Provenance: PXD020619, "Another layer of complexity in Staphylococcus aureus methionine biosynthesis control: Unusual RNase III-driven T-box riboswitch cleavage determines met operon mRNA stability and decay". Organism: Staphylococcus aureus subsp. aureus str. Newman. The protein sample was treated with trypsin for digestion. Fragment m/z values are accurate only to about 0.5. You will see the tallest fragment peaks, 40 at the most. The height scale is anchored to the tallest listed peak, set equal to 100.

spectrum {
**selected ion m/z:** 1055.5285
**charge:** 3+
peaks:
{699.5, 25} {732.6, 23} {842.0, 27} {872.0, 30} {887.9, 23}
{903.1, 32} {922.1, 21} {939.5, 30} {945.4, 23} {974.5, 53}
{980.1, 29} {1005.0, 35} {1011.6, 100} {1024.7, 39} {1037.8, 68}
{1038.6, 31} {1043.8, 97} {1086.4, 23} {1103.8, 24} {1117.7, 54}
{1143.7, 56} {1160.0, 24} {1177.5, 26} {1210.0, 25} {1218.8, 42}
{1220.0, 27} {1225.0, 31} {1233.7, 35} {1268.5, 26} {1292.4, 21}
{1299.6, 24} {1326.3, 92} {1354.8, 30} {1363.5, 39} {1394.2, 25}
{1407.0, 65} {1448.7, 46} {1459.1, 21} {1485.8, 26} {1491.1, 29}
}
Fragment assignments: 699.5: y(6); 974.5: b(19)^2; 1024.7: b(20)^2; 1103.8: b(22)^2; 1117.7: y(10); 1177.5: b(23)^2; 1218.8: y(11); 1220.0: y(11)+i; 1233.7: b(24)^2; 1299.6: b(25)^2; 1363.5: b(26)^2; 1407.0: b(27)^2; 1485.8: b(14)-H2O
Rank 1: ANNIQIIHNNEGANMAAGITSAFIMQSTPK[Label:13C(6)15N(2)] - probable, 90%
PTMs: a heavy SILAC label on K30
Chemical formula: C128[13C]6H218N38[15N]2O44S2
Mass error: +0.1 ppm
Share of listed intensity explained: 32%
Source protein: Lipid II isoglutaminyl synthase (glutamine-hydrolyzing) subunit MurT (murT, A0A0H3JUU7)
Species: Staphylococcus aureus
Neutral mass: 3163.564 Da